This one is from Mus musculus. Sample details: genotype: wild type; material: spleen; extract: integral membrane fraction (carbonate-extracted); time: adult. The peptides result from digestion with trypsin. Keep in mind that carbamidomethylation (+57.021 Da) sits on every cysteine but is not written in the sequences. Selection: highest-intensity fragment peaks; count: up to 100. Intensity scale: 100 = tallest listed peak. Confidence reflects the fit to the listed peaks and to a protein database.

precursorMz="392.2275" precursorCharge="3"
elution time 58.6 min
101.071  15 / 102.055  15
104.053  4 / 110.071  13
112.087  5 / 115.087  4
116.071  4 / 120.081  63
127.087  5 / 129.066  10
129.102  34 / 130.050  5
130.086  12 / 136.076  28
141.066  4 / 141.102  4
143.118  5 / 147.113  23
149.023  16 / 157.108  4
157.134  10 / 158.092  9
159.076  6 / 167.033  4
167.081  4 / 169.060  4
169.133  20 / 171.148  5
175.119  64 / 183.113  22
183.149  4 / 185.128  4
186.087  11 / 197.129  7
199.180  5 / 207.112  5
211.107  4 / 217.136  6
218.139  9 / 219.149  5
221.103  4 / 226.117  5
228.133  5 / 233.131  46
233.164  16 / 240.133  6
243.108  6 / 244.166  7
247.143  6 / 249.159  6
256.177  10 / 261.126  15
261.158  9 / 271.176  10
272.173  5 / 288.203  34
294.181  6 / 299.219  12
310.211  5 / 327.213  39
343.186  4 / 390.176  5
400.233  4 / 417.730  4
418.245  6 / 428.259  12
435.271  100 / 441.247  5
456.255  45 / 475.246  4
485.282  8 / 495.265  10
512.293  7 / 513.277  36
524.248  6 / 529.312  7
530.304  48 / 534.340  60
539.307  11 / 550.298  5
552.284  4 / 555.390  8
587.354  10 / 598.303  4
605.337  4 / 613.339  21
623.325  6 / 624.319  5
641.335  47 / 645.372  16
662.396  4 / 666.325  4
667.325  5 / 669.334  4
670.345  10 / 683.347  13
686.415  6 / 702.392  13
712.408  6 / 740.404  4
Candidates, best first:
* RVAEGQVFLR, 99%
Precursor mass error: -1.0 ppm
Share of listed intensity explained: 56%
Bond coverage: 8 of 9
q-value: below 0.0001
Organism: Mus musculus
Observed mass: 1173.661 Da
Ions assigned: 435.27 y3, 175.12 y1, 120.08 b2-NH3^2, 534.34 y4, 641.34 b6, 456.26 b4, 327.21 b3, 513.28 b5, 288.20 y2, 613.34 a6, 645.37 y5-NH3, 233.16 int FL-CO, 102.06 imm. E, 101.07 imm. Q, 702.39 y6-NH3, 428.26 a4, 299.22 a3, 186.09 int GQ, 256.18 b2, 271.18 y2-NH3, 495.27 b5-H2O, 261.16 int FL, 158.09 y1-NH3, 218.14 y3^2, 485.28 a5, 247.14 int VF, 712.41 a7, 623.33 b6-H2O, 418.25 y3-NH3, 112.09 imm. R-NH3, 219.15 int VF-CO, 228.13 int QV, 157.11 y1-H2O, 740.40 b7, 662.40 y5